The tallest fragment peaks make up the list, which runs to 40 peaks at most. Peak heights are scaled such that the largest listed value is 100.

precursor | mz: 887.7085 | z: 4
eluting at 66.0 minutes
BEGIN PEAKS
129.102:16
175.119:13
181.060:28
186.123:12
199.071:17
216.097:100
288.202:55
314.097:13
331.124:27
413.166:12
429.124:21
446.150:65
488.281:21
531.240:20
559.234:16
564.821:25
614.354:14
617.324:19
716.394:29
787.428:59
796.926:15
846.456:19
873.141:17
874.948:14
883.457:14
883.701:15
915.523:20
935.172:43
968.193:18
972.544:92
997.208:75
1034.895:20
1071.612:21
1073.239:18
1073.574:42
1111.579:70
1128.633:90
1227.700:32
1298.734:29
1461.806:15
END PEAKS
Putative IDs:
1) SQDDISVWAARAKEEGIVMYAVGVGKAVEAELR - 0.99
PTMs: none; Chemical formula: C155H251N43O50S; Error: -2.6 ppm; Share of listed intensity explained: 94%; Backbone bonds with an ion: 22 of 32; Source protein: Matrilin-4 (MATN4, O95460); Residues: 502-534; Taxon: Homo sapiens; Neutral mass: 3546.805 Da; Order taken from the database: S1-Q2, A9-I17, A30-E31
Peak assignments:
216.10  b2
972.54  y9
1128.63  y11
997.21  y28^3
1111.58  y31^3
446.15  b4
787.43  y7
288.20  y2
935.17  y26^3
1073.57  y30^3 iso1
1227.70  y12
716.39  y6
1298.73  y13
331.12  b3
564.82  y11^2
488.28  y4
1071.61  y10
429.12  b4-NH3
915.52  y8
531.24  a5
1034.90  y29^3
846.46  y16^2
617.32  y5
1073.24  y30^3
968.19  y27^3
873.14  y25^3
199.07  b2-NH3
559.23  b5
796.93  y15^2
883.70  prec-NH3^4 iso1
1461.81  y14
614.35  y12^2
883.46  prec-NH3^4
175.12  y1
314.10  b3-NH3
186.12  internal GK

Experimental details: The sample under study is from Homo sapiens. Cleavage enzyme: trypsin. Fragmentation technique: HCD.